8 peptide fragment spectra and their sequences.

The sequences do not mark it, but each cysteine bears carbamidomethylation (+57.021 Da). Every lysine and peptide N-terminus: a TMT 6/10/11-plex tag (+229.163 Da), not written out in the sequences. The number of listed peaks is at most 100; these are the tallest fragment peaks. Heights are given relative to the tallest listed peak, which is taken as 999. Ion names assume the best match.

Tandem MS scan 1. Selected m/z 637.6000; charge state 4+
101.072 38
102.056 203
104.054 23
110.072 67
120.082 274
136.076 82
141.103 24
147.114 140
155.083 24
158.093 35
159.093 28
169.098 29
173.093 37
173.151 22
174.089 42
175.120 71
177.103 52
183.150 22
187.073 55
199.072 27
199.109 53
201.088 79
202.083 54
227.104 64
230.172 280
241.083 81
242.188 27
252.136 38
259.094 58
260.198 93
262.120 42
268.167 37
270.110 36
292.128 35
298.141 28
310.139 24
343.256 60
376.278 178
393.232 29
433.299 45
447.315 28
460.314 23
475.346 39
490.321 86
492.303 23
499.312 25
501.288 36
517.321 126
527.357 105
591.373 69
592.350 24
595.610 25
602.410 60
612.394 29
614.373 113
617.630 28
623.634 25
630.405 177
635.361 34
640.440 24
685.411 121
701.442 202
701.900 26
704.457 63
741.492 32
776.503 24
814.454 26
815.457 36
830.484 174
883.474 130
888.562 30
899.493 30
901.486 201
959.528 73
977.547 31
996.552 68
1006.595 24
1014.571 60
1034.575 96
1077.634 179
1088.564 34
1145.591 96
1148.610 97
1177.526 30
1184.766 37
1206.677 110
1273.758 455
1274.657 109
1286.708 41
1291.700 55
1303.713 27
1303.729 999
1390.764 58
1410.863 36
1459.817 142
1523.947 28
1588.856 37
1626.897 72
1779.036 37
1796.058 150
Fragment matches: y(1) +K = 376.278, y(4) +MIR = 776.503, y(6) +TE = 1006.595, y(7) +A = 1077.634, y(8) +E = 1206.677, y(9) +P = 1303.729, y(10)^2 +V = 701.900, y(11) +G = 1459.817, y(12) +E = 1588.856, b(1) +L = 343.256, b(3) +SS = 517.321, b(4) +I = 630.405, b(5) +A = 701.442, b(6) +E = 830.484, b(7) +E = 959.528, b(8) +E = 1088.564, b(9) +G = 1145.591, y(9)-17 = 1286.708, b(3)-18 = 499.312, b(4)-18 = 612.394, a(4) = 602.410, internal PEA = 298.141, immonium E = 102.056, immonium M = 104.054, whole tag = 230.172
Proposed sequence: LSSIAEEEGVPEATEMIRK
Estimated probability: 99%
Other candidates: none found
Chemical formula: C104[13C]8H189N25[15N]2O37S | Mass error: +1.6 ppm | Protein: DNA starvation/stationary phase protection protein (H16_A3108, Q0K738) | Taxon: Cupriavidus necator

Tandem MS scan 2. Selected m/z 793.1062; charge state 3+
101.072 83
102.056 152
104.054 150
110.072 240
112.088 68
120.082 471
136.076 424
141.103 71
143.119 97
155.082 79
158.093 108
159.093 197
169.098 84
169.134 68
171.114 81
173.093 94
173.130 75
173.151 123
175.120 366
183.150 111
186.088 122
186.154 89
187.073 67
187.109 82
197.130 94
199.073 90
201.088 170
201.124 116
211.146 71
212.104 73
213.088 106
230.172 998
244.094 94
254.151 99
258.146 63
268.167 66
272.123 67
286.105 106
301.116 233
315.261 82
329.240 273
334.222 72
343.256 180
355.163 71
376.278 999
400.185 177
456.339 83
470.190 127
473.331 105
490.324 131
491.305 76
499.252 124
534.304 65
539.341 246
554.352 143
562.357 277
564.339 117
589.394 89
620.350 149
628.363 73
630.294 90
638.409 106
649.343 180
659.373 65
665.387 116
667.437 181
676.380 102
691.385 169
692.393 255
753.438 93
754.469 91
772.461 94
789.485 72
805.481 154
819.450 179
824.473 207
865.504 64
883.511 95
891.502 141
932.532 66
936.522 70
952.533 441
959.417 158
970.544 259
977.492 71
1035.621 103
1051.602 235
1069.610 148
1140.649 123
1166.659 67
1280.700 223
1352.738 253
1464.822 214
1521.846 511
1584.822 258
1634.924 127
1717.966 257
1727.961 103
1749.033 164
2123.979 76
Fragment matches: y(1) +K = 376.278, y(2) +W = 562.357, y(4) +LN = 789.485, y(5) +M(+15.99) = 936.522, b(1) +V = 329.240, b(3) +PQ = 554.352, b(4) +L = 667.437, b(5) +S = 754.469, b(6) +E = 883.511, b(7) +S = 970.544, b(8) +V = 1069.610, b(9) +A = 1140.649, y(3)-17 = 659.373, y(4)-17 = 772.461, b(6)-18 = 865.504, b(7)-18 = 952.533, b(8)-18 = 1051.602, internal SVA = 258.146, internal AEA = 272.123, immonium Q = 101.072, immonium E = 102.056, immonium M = 104.054, immonium W = 159.093, whole tag = 230.172
Proposed sequence: VPQLSESVAEATM(+15.99)LNWK
Estimated probability: 90%
Other candidates: none found
Chemical formula: C100[13C]8H175N23[15N]2O32S | Mass error: +8.5 ppm | Protein: Dihydrolipoyllysine-residue succinyltransferase component of 2-oxoglutarate dehydrogenase complex (sucB, P52993) | Taxon: Cupriavidus necator

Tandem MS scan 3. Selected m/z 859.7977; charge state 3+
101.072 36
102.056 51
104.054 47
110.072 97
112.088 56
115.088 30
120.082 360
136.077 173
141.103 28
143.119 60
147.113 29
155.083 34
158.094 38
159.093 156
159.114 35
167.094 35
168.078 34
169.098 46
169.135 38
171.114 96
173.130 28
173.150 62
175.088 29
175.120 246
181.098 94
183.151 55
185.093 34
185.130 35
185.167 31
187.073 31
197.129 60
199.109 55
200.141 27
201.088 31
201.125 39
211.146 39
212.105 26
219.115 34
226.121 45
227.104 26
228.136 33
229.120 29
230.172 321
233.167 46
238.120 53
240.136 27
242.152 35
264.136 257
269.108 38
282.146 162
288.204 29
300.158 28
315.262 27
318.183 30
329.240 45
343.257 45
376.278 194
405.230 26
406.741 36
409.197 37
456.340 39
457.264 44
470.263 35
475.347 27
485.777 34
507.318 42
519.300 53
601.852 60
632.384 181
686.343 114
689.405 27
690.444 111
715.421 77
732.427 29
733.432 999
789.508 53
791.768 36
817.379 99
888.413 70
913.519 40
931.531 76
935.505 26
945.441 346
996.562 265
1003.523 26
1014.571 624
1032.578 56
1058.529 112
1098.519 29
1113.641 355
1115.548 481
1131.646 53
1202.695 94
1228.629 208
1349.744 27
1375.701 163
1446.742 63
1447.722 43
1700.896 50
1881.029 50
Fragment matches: y(1) +R = 175.120, y(3) +MV = 405.230, y(6) +GSH = 686.343, y(7) +M = 817.379, y(7)^2 = 409.197, y(8) +A = 888.413, y(9) +G = 945.441, y(10) +L = 1058.529, y(11) +G = 1115.548, y(12) +I = 1228.629, y(13) +F = 1375.701, y(14) +A = 1446.742, b(3) +STT = 519.300, b(4) +L = 632.384, b(5) +T = 733.432, b(7) +PT = 931.531, b(8) +T = 1032.578, b(9) +V = 1131.646, b(10) +A = 1202.695, b(11) +F = 1349.744, y(1)-17 = 158.094, y(11)-17 = 1098.519, b(5)-18 = 715.421, b(7)-18 = 913.519, b(8)-18 = 1014.571, b(9)-18 = 1113.641, internal VA-28 = 143.119, internal VA = 171.114, internal TV-28 = 173.130, internal TP-18 = 181.098, internal TP = 199.109, internal TV = 201.125, internal AF = 219.115, internal GLG = 228.136, internal LGA = 242.152, internal HM = 269.108, internal TPT-18 = 282.146, internal TPT = 300.158, internal VAF = 318.183, internal PTTVA = 470.263, immonium M = 104.054, immonium H = 110.072, immonium R-17 = 112.088, immonium F = 120.082, whole tag = 230.172
Proposed sequence: STTLTPTTVAFIGLGAMGSHMVR
Estimated probability: 99%
Other candidates: none found
Chemical formula: C110[13C]4H190N29[15N]O33S2 | Mass error: +2.1 ppm | Protein: 3-Hydroxyisobutyrate dehydrogenase (H16_A3004, Q0K7E1) | Taxon: Cupriavidus necator

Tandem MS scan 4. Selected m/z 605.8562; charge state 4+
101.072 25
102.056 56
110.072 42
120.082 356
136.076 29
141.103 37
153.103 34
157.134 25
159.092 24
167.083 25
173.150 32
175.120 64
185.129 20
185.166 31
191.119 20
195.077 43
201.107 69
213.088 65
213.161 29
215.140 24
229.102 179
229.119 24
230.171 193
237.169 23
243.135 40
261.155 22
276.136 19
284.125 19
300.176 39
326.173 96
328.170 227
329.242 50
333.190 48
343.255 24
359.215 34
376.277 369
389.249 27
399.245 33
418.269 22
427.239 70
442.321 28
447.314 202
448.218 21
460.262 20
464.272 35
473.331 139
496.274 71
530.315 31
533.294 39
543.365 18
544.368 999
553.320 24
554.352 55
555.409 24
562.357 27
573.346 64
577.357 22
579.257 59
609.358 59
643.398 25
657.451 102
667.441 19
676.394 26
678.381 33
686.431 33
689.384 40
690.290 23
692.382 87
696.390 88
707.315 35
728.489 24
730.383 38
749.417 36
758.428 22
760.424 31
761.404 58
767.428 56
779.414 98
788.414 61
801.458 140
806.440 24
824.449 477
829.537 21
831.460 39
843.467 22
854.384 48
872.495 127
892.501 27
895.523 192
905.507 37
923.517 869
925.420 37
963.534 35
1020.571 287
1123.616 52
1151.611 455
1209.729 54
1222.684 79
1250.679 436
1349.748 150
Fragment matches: y(1) +K = 376.277, y(2) +A = 447.314, y(3) +P = 544.368, y(4) +L = 657.451, y(5) +A = 728.489, y(6) +T = 829.537, b(1) +E = 359.215, b(2) +H = 496.274, b(3) +L = 609.358, b(4) +S = 696.390, b(5) +A = 767.428, b(6) +G = 824.449, b(7) +V = 923.517, b(8) +P = 1020.571, b(9) +M = 1151.611, b(10) +V = 1250.679, b(11) +V = 1349.748, y(9)-17^2 = 577.357, b(4)-18 = 678.381, b(5)-18 = 749.417, b(6)-18 = 806.440, b(7)-18 = 905.507, a(7) = 895.523, a(9) = 1123.616, a(10) = 1222.684, internal AL-28 = 157.134, internal AL = 185.129, internal VL-28 = 185.166, internal PM-28 = 201.107, internal VL = 213.161, internal LE-28 = 215.140, internal PM = 229.102, internal LE = 243.135, internal VPM = 328.170, internal VPMV = 427.239, immonium E = 102.056, immonium H = 110.072, whole tag = 230.171
Proposed sequence: EHLSAGVPMVVLETALPAK
Estimated probability: 99%
Other candidates: none found
Chemical formula: C104[13C]8H188N24[15N]2O30S | Mass error: +1.8 ppm | Protein: Threonine synthase (thrC, Q0K9F9) | Taxon: Cupriavidus necator

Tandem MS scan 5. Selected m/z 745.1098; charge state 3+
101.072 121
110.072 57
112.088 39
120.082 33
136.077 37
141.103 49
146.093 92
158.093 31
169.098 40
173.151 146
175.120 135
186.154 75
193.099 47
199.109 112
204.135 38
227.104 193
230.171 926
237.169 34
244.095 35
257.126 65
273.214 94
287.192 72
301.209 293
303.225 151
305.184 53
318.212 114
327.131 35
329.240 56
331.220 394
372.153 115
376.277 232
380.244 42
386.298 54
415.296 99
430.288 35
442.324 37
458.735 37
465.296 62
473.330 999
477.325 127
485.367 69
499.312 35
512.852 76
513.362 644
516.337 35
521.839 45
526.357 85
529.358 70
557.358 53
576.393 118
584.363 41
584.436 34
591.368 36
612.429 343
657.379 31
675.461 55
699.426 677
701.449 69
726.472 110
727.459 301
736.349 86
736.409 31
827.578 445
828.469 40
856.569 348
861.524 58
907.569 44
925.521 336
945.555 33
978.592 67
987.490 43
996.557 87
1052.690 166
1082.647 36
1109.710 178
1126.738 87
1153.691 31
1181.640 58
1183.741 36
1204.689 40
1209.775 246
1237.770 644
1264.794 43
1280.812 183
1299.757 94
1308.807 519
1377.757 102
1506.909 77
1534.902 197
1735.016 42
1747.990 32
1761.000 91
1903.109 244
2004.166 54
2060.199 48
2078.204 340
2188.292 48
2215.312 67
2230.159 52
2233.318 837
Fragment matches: y(1) +K = 376.277, y(2) +P = 473.330, y(2)^2 = 237.169, y(4) +PE = 699.426, y(5) +E = 828.469, y(6) +P = 925.521, y(7) +A = 996.557, y(9) +GQ = 1181.640, y(11) +PV = 1377.757, y(12) +K = 1735.016, y(14) +PA = 1903.109, b(1) +T = 331.220, b(3) +PA = 499.312, b(4) +K = 856.569, b(6) +PV = 1052.690, b(7) +G = 1109.710, b(8) +Q = 1237.770, b(9) +A = 1308.807, b(11) +PE = 1534.902, b(13) +PE = 1761.000, y(3)-18 = 584.363, a(1) = 303.225, a(8) = 1209.775, a(9) = 1280.812, a(11) = 1506.909, precursor = 2233.318, internal GQA = 257.126, internal PAK = 526.357, immonium Q = 101.072, whole tag = 230.171
Proposed sequence: TPAKPVGQAPEPEPK
Estimated probability: 99%
Other candidates: none found
Chemical formula: C93[13C]12H172N21[15N]3O28 | Mass error: -0.5 ppm | Protein: Cell division protein ftsN (H16_A0160, Q0KFA9) | Taxon: Cupriavidus necator

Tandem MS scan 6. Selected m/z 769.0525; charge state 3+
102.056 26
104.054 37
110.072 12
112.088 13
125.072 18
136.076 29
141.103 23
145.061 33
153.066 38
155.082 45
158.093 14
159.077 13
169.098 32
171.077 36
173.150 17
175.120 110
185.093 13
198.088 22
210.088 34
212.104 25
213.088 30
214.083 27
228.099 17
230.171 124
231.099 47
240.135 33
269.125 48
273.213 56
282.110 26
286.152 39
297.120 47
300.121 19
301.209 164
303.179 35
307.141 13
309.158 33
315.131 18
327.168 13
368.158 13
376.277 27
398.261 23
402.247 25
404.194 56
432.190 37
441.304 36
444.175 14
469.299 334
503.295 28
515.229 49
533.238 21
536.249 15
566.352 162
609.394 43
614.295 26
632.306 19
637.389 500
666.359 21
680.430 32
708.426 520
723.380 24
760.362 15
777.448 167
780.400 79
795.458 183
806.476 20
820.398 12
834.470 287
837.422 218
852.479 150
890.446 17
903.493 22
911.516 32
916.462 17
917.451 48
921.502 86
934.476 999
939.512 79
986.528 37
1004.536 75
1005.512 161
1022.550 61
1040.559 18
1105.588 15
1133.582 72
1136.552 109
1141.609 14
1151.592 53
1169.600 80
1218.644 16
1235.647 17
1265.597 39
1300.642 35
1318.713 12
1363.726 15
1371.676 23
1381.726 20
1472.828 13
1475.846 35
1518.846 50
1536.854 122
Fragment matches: y(1) +R = 175.120, y(2) +Q = 303.179, y(3) +V = 402.247, y(4) +T = 503.295, y(5) +Y = 666.359, y(6) +G = 723.380, y(7) +G = 780.400, y(8) +G = 837.422, y(9) +P = 934.476, y(10) +A = 1005.512, y(11) +M = 1136.552, y(12) +E = 1265.597, b(1) +A = 301.209, b(2) +P = 398.261, b(3) +A = 469.299, b(4) +P = 566.352, b(5) +A = 637.389, b(6) +A = 708.426, b(7) +S = 795.458, b(8) +G = 852.479, b(9) +S = 939.512, b(10) +T = 1040.559, b(11) +E = 1169.600, b(12) +M = 1300.642, b(13) +A = 1371.676, y(1)-17 = 158.093, y(2)-17 = 286.152, y(8)-17 = 820.398, y(9)-18 = 916.462, y(9)-17 = 917.451, b(7)-18 = 777.448, b(8)-18 = 834.470, b(9)-18 = 921.502, b(10)-18 = 1022.550, b(11)-18 = 1151.592, a(1) = 273.213, a(3) = 441.304, a(5) = 609.394, a(6) = 680.430, a(9) = 911.516, a(11) = 1141.609, internal PA-28 = 141.103, internal SG = 145.061, internal PG = 155.082, internal AS = 159.077, internal PA = 169.098, internal PGG = 212.104, internal TE-18 = 213.088, internal TE = 231.099, internal APA = 240.135, internal PGGG = 269.125, internal PAAS = 327.168, internal PGGGY = 432.190, internal PGGGYT = 533.238, immonium E = 102.056, immonium M = 104.054, immonium R-17 = 112.088, immonium Y = 136.076, whole tag = 230.171
Proposed sequence: APAPAASGSTEMAPGGGYTVQR
Estimated probability: 99%
Other candidates: none found
Chemical formula: C95[13C]4H158N27[15N]O33S | Mass error: -0.6 ppm | Protein: Pilus assembly protein FimV (fimV, Q0K8H2) | Taxon: Cupriavidus necator

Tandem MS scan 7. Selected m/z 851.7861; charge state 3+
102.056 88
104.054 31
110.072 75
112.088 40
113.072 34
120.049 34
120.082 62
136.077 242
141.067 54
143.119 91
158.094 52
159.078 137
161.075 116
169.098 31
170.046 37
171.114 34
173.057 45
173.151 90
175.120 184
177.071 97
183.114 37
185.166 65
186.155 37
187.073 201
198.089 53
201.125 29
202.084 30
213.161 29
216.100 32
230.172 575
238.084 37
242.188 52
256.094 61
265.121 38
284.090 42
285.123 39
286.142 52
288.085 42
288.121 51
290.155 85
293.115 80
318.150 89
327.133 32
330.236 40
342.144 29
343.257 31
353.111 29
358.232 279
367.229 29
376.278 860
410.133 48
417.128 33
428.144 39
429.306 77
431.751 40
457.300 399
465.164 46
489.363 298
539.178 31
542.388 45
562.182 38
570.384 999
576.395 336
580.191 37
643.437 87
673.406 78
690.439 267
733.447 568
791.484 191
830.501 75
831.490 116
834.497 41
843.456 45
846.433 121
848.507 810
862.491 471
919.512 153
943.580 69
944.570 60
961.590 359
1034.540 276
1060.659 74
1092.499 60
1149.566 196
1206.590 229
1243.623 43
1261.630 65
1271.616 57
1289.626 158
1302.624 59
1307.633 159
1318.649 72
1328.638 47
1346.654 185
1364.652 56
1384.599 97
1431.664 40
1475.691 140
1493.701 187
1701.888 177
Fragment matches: y(1) +K = 376.278, y(2) +I = 489.363, y(3) +S = 576.395, y(4) +N = 690.439, y(5) +T = 791.484, y(6) +G = 848.507, y(7) +L = 961.590, y(8) +V = 1060.659, y(15)^2 = 846.433, b(1) +Q = 358.232, b(2) +V = 457.300, b(3) +I = 570.384, b(4) +Y = 733.447, b(5) +E = 862.491, b(6) +G = 919.512, b(7) +D = 1034.540, b(8) +D = 1149.566, b(9) +G = 1206.590, b(10) +T = 1307.633, b(11) +G = 1364.652, b(12) +E = 1493.701, y(4)-17 = 673.406, y(6)-18 = 830.501, y(6)-17 = 831.490, y(7)-18 = 943.580, y(7)-17 = 944.570, b(10)-18 = 1289.626, b(11)-18 = 1346.654, b(12)-18 = 1475.691, a(1) = 330.236, a(2) = 429.306, a(3) = 542.388, a(5) = 834.497, internal GT-18 = 141.067, internal LG-28 = 143.119, internal GT = 159.078, internal LG = 171.114, internal GD = 173.057, internal SI-18 = 183.114, internal VI-28 = 185.166, internal EG = 187.073, internal TN-18 = 198.089, internal SI = 201.125, internal NS = 202.084, internal VI = 213.161, internal TN = 216.100, internal YE-28 = 265.121, internal GEV = 286.142, internal GDD = 288.085, internal TGE = 288.121, internal YE = 293.115, internal EGDD = 417.128, internal YEGD = 465.164, immonium E = 102.056, immonium Y = 136.077, whole tag = 230.172
Proposed sequence: QVIYEGDDGTGEVLGTNSIK
Estimated probability: 99%
Other candidates: none found
Chemical formula: C105[13C]8H183N25[15N]2O39 | Mass error: -0.4 ppm | Protein: Hypothetical membrane associated protein (H16_B2395, Q0JYJ7) | Taxon: Cupriavidus necator

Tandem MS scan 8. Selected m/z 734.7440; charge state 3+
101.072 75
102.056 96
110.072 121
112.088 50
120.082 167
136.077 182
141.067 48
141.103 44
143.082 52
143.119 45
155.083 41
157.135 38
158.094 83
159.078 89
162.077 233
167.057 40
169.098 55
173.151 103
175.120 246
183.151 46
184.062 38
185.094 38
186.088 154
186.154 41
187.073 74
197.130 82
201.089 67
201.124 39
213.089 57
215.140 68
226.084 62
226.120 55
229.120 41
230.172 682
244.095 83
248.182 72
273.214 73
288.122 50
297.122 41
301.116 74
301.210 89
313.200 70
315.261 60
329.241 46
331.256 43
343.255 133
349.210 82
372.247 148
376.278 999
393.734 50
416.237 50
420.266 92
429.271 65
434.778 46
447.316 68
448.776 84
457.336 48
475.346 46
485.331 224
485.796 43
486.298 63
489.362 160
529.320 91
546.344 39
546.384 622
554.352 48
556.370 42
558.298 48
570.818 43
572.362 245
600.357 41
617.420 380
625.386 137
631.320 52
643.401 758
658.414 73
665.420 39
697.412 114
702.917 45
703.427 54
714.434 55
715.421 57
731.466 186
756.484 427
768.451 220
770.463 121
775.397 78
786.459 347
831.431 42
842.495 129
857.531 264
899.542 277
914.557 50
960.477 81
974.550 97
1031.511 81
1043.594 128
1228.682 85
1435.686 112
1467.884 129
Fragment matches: y(1) +K = 376.278, y(2) +I = 489.362, y(3) +G = 546.384, y(4) +A = 617.420, y(5) +N = 731.466, y(7) +DQ = 974.550, b(1) +A = 301.210, b(2) +A = 372.247, b(3) +I = 485.331, b(4) +S = 572.362, b(5) +A = 643.401, b(6) +L = 756.484, b(7) +T = 857.531, b(8) +G = 914.557, b(9) +E = 1043.594, b(11) +NA = 1228.682, y(5)-17 = 714.434, y(6)-17 = 842.495, b(4)-18 = 554.352, b(5)-18 = 625.386, a(1) = 273.214, a(3) = 457.336, internal SA-18 = 141.067, internal NA-28 = 158.094, internal SA = 159.078, internal NA = 186.088, internal GE = 187.073, internal LT-18 = 197.130, internal IS = 201.124, internal LT = 215.140, internal EN-18 = 226.084, internal EN = 244.095, internal TGE = 288.122, internal GEN = 301.116, immonium Q = 101.072, immonium E = 102.056, whole tag = 230.172
Proposed sequence: AAISALTGENADQNAGIK
Estimated probability: 99%
Other candidates: none found
Chemical formula: C88[13C]8H162N24[15N]2O32 | Mass error: +2.0 ppm | Protein: Chaperonin GroEL (groEL, Q0KDR7) | Taxon: Cupriavidus necator

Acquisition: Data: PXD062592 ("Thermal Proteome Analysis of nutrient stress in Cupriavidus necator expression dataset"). The sample derives from Cupriavidus necator H16. The protein sample was treated with trypsin for digestion. Mass spectrometer used: Q Exactive. Fragment m/z values are singly charged equivalents where a charge could be assigned, and as recorded otherwise.